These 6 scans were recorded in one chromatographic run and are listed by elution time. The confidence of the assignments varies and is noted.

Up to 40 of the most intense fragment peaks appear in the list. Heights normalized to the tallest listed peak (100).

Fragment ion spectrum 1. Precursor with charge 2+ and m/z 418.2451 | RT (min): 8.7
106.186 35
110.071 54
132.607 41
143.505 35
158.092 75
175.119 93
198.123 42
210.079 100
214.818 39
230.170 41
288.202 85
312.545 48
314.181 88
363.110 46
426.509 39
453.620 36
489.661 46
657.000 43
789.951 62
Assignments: none
ID: none found
Precursor neutral mass: 834.476 Da

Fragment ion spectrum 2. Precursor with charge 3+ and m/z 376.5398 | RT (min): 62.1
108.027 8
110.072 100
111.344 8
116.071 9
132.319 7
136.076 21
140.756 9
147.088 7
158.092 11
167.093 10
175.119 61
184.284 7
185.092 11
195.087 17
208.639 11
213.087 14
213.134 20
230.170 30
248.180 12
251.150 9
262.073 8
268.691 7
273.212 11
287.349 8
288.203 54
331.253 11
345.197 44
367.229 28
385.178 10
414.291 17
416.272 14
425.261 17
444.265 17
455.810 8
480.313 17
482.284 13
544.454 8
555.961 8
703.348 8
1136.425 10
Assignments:
  175.12 y1
  288.20 y2
  425.26 y3
  213.13 y3++
  482.28 y4
  345.20 b1
  444.27 b2
  703.35 b5
  158.09 y1-NH3
  416.27 a2
  167.09 internal-GH-CO
  195.09 internal-GH
  251.15 internal-HL
  110.07 imm H
  230.17 intact tag
ID: (+229.16)-DVSDGHLR
ID confidence: good
Modified residues: a TMT 6/10/11-plex tag on the N-terminus; Precursor neutral mass: 1126.598 Da

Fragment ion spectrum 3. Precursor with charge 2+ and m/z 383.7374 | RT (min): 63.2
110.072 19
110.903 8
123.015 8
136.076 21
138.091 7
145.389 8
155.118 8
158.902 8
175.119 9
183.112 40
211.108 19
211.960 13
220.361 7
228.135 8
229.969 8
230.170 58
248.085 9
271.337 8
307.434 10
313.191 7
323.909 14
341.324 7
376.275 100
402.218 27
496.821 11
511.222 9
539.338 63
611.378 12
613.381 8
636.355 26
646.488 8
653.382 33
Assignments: none
ID: unknown
Precursor neutral mass: 765.460 Da

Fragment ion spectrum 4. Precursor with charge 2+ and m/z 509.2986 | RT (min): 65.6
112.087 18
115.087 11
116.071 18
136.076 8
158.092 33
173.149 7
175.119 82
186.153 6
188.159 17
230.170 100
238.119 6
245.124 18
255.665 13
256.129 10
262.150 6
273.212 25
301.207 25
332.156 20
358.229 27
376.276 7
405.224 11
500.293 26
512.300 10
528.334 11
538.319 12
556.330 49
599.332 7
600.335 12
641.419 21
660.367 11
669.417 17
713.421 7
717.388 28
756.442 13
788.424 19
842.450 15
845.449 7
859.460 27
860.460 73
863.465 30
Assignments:
  175.12 y1
  262.15 y2
  660.37 y6
  717.39 y7
  301.21 b1
  358.23 b2
  556.33 b4
  669.42 b5
  756.44 b6
  158.09 y1-NH3
  245.12 y2-NH3
  332.16 y3-NH3
  538.32 b4-H2O
  273.21 a1
  528.33 a4
  641.42 a5
  500.29 prec-H2O++
  238.12 internal-GPT-H2O
  256.13 internal-GPT
  112.09 imm R-NH3
  230.17 intact tag
ID: (+229.16)-AGPTISSR
ID confidence: good
Modified residues: a TMT 6/10/11-plex tag on the N-terminus; Precursor neutral mass: 1016.583 Da

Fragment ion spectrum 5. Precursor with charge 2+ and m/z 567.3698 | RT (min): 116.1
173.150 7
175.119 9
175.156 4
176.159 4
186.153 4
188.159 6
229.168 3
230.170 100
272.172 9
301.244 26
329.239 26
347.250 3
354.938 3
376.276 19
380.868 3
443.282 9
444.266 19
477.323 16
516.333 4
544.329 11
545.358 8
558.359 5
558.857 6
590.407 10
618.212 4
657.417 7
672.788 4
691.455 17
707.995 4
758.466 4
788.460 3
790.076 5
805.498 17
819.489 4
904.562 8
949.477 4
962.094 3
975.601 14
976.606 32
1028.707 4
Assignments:
  376.28 y1
  477.32 y2
  590.41 y3
  805.50 y6
  329.24 b1
  544.33 b4
  657.42 b5
  758.47 b6
  301.24 a1
  516.33 a4
  558.36 prec-H2O++
  558.86 prec-NH3++
  230.17 intact tag
ID: (+229.16)-VSGALTK(+229.16)
ID confidence: speculative
Precursor neutral mass: 1132.725 Da

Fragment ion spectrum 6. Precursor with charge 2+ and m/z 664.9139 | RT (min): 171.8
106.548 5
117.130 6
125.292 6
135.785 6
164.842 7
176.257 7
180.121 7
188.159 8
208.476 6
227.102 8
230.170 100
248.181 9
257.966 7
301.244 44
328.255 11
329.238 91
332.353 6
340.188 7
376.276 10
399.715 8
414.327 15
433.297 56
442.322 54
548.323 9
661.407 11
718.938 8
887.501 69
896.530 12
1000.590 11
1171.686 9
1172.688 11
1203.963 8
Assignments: none
ID: unidentified
Precursor neutral mass: 1327.813 Da

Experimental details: Organism: Oryctolagus cuniculus. Conditions of this sample: strain: New Zealand White; material: left ventricular myocardium; tmt channels: daunorubicin-treated and saline control, 3 animals each. Digestion: trypsin. The instrument was Q Exactive, and the fragmentation method was HCD.